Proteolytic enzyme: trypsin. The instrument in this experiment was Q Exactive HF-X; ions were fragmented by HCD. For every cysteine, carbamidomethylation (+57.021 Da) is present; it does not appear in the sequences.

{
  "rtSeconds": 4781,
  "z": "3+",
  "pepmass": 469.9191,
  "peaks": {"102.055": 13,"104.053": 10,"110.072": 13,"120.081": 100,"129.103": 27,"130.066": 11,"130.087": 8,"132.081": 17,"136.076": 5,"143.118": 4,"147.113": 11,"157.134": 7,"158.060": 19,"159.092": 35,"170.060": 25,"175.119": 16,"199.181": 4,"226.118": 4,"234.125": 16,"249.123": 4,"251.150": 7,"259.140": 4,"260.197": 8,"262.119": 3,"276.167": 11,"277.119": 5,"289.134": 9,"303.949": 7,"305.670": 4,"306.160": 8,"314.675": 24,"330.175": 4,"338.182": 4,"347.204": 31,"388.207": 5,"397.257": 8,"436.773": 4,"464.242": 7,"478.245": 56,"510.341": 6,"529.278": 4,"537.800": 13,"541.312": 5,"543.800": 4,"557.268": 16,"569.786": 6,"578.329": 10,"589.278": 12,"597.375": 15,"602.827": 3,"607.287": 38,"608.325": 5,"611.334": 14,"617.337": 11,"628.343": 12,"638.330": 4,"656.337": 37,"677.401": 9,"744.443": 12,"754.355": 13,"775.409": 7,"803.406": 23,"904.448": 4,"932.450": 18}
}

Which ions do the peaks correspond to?
ion	m/z
y1+ +K	147.11
y2+ +L	260.20
y3+ +H	397.26
y4+ +L	510.34
y5+ +S	597.38
y6+ +F	744.44
y7++ +K	436.77
y9++ +SD	537.80
y10++ +F	611.33
y1-H2O+	129.10
y1-NH3+	130.09
y10-NH3++	602.83
a2+	306.16
p-NH3+++	464.24
SLH internal	338.18
immonium H	110.07
immonium F	120.08
immonium W	159.09

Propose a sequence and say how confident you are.
WFSDKFSLHLK
Confidence: 99%
Alternative assignments: none
Further peaks fit a co-eluting peptide: DGVREVFEMATR, 3+, precursor 470.57. Ions: y1+ 175.12, y2+ 276.17, y3+ 347.20, y4+ 478.25, b5+ 557.27, y5+ 607.29, b6+ 656.34, y6+ 754.36, b7+ 803.41, b8+ 932.45